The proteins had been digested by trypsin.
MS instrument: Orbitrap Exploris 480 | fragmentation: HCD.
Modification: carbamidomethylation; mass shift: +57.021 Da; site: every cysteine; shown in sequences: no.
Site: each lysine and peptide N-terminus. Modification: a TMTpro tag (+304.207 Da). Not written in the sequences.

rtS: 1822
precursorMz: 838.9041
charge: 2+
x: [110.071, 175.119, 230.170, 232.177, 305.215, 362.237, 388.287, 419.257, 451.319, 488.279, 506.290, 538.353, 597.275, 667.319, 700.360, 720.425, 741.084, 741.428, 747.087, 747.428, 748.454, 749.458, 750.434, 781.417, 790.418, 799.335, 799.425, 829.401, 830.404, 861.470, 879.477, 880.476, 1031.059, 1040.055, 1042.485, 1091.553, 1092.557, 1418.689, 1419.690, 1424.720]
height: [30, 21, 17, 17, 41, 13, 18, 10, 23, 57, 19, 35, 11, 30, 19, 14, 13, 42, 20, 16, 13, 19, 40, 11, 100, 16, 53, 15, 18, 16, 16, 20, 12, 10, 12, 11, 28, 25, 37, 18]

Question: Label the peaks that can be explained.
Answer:
305.215	whole tag
362.237	b1
419.257	b2
451.319	y1
488.279	b3-H3PO4
538.353	y2
700.360	b5-H3PO4
750.434	y4
829.401	b6-H3PO4
861.470	y5-H2O
879.477	y5
1091.553	y7

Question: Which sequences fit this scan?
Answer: GGS[+79.9663]PDEPDSK, 0.99

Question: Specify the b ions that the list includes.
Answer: b1 and b2.

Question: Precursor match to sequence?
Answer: Theoretical m/z 838.9048; mass error -0.9 ppm.